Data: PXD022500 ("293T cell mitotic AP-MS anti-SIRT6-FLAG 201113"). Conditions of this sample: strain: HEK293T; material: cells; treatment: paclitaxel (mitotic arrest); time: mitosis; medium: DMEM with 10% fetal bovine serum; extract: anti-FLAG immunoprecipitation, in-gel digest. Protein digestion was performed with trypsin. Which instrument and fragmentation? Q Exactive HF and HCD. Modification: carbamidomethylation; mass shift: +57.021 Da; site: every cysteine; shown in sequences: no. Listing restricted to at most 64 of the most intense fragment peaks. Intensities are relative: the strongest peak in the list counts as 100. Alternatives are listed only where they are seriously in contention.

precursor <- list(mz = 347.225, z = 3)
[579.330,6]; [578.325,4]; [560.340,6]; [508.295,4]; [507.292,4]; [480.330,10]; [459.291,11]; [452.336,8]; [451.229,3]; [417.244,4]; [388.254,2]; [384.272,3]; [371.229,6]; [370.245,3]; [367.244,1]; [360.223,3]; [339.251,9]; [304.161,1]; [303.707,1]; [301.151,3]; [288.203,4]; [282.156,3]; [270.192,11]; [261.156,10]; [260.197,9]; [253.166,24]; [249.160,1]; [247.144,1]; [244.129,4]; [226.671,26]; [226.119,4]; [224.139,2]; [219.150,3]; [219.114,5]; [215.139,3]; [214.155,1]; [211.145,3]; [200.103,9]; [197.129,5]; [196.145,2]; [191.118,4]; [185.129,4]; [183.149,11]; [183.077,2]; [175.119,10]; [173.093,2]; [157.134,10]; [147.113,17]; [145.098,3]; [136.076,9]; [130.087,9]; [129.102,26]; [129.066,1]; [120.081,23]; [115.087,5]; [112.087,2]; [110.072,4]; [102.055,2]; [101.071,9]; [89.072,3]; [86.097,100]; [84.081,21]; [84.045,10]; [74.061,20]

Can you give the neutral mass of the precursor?
1038.653 Da, which is the difference m/z − 1.00728 multiplied by 3.

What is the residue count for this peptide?
The peptide is 9 residues long.

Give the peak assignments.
[(147.113, "y1+"), (74.061, "y1++"), (260.197, "y2+"), (388.254, "y3+"), (459.291, "y4+"), (560.340, "y5+"), (270.192, "b2+"), (367.244, "b3+"), (480.330, "b4+"), (129.102, "y1-H2O+"), (130.087, "y1-NH3+"), (370.245, "y3-H2O+"), (371.229, "y3-NH3+"), (253.166, "b2-NH3+"), (175.119, "b3-H2O++"), (339.251, "a3+"), (452.336, "a4+"), (145.098, "internal TA-CO"), (173.093, "internal TA"), (183.149, "internal PI-CO"), (197.129, "internal IT-H2O"), (200.103, "internal AQ"), (211.145, "internal PI"), (215.139, "internal IT"), (301.151, "internal TAQ"), (84.045, "imm. Q-NH3"), (84.081, "imm. K-NH3"), (86.097, "imm. L/I"), (101.071, "imm. Q"), (112.087, "imm. R-NH3")]

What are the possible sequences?
1. LRPITAQLK - 0.99

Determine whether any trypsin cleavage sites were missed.
Zero missed sites.

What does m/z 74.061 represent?
m/z 74.061 = y1++; the last residue (K), charge 2+.

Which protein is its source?
Dedicator of cytokinesis protein 7 (DOCK7, Q96N67), residues 502 to 510.